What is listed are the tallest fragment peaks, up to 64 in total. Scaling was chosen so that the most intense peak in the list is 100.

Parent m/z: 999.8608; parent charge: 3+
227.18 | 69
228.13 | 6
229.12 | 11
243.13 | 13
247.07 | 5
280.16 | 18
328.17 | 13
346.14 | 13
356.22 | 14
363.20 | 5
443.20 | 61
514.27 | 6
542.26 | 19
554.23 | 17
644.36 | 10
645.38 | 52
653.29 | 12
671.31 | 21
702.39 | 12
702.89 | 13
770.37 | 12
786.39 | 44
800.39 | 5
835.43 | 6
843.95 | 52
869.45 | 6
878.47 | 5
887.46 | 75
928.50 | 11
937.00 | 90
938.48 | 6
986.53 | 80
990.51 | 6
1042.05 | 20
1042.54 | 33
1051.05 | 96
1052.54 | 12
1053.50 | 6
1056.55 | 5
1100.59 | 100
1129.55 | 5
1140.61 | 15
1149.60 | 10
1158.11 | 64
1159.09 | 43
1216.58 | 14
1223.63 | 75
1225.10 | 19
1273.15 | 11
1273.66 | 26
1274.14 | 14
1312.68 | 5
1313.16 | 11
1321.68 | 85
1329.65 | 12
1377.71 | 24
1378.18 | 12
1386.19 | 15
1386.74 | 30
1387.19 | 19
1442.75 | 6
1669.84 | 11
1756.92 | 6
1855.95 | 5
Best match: ILEPVMDVEVVSPGEFVGGIIGDINSRR [firm]
Mods: none
Chemical formula: C132H217N35O42S
Monoisotopic mass: 2996.5641 Da
Matched intensity: 81%
Bonds covered: 14 of 27
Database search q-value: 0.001
Neutral mass: 2996.561 Da
Order not fixed by the main ion series: P13-E15, F16-D23, I24-R28
Ion assignments: 227.18 [b2]; 228.13 [internal IN]; 229.12 [internal VE]; 243.13 [internal LE]; 247.07 [internal MD]; 328.17 [internal PVM]; 346.14 [internal VMD]; 356.22 [b3]; 443.20 [internal PVMD]; 542.26 [internal PVMDV]; 645.38 [y5]; 671.31 [internal PVMDVE]; 702.39 [y13 2+]; 702.89 [y13 2+ M+1]; 800.39 [y7-NH3]; 835.43 [y16-NH3 2+]; 843.95 [y16 2+]; 878.47 [y17-H2O 2+]; 887.46 [y17 2+]; 928.50 [y18-NH3 2+]; 937.00 [y18 2+]; 986.53 [y19 2+]; 1042.05 [y20-H2O 2+]; 1042.54 [y20-NH3 2+]; 1051.05 [y20 2+]; 1100.59 [y21 2+]; 1140.61 [y11-NH3]; 1149.60 [y22-NH3 2+]; 1158.11 [y22 2+]; 1223.63 [y23 2+]; 1273.15 [y24 2+]; 1273.66 [y24 2+ M+1]; 1312.68 [y25-H2O 2+]; 1313.16 [y25-NH3 2+]; 1321.68 [y25 2+]; 1377.71 [y26-NH3 2+]; 1386.19 [y26 2+]; 1386.74 [y13-NH3]; 1442.75 [y27 2+]; 1669.84 [y16-NH3]; 1756.92 [y17-NH3]; 1855.95 [y18-NH3]

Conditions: The sample was prepared from Hyphomicrobium sp. MC8b. Proteins were digested with trypsin. Measurements were performed with Q Exactive HF as the instrument.